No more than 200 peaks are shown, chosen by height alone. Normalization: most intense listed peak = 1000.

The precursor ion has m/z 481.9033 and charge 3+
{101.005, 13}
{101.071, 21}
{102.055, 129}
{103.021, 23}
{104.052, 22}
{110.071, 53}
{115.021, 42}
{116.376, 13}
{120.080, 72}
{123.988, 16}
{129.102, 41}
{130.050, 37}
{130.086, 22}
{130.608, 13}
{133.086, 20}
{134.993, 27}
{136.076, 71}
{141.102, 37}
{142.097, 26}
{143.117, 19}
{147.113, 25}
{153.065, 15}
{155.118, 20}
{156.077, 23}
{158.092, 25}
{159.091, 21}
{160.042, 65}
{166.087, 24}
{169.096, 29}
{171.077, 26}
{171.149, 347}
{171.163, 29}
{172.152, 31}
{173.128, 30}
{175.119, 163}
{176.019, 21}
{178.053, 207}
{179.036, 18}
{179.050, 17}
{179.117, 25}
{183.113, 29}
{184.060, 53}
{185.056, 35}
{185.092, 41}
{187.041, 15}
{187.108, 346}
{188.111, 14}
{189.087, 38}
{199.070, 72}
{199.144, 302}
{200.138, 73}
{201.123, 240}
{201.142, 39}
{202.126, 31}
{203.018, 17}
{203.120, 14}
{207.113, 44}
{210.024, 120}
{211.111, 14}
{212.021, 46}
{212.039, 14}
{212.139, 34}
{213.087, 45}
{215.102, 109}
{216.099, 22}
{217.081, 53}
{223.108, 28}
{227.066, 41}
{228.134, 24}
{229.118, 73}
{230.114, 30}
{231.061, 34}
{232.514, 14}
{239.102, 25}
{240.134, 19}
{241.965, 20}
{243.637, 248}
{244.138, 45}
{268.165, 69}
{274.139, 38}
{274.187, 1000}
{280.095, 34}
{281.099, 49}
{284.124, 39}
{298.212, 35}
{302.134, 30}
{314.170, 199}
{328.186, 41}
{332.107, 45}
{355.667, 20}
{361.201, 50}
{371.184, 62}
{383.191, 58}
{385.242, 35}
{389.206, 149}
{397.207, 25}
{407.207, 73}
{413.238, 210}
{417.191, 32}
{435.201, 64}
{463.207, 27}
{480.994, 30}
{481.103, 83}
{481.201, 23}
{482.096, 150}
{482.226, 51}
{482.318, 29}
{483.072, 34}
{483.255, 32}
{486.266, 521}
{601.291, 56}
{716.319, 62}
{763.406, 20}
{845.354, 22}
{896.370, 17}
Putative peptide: VVVDVSEDDPDVR
Reliability: 0.99
Calculated mass: 1442.6889 Da | Intensity explained: 55% | Protein: MAb 110 heavy chain (HC, A0A0F7QZE4) | Position in protein: 287-299 | Species: Mus musculus | Termini: one end was not made by the enzyme | Residues whose order the peaks leave open: V5-S6, P10-D11
Fragment ions: 175.119: y1 | 274.187: y2 | 486.266: y4 | 243.637: y4 2+ | 601.291: y5 | 716.319: y6 | 845.354: y7 | 199.144: b2 | 298.212: b3 | 413.238: b4 | 158.092: y1-NH3 | 171.149: a2 | 385.242: a4 | 169.096: internal-VS-H2O | 185.092: internal-DP-CO | 187.108: internal-VS | 189.087: internal-SE-CO | 199.070: internal-SE-H2O | 213.087: internal-DP | 215.102: internal-VD | 217.081: internal-SE | 231.061: internal-DD | 284.124: internal-DVS-H2O | 302.134: internal-DVS | 314.170: internal-VVD | 332.107: internal-SED | 102.055: immonium E | 172.152: a2 isotope | 188.111: internal-VS isotope | 244.138: y4 2+ isotope

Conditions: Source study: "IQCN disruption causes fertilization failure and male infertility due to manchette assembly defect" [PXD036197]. Source organism: Mus musculus. Sample conditions: strain: C57BL/6J; material: testis; time: 8 weeks of age; extract: calmodulin immunoprecipitation eluate. Proteins were digested with trypsin. Data were collected on Q Exactive HF. Fragment m/z values are singly charged equivalents where a charge could be assigned, and as recorded otherwise.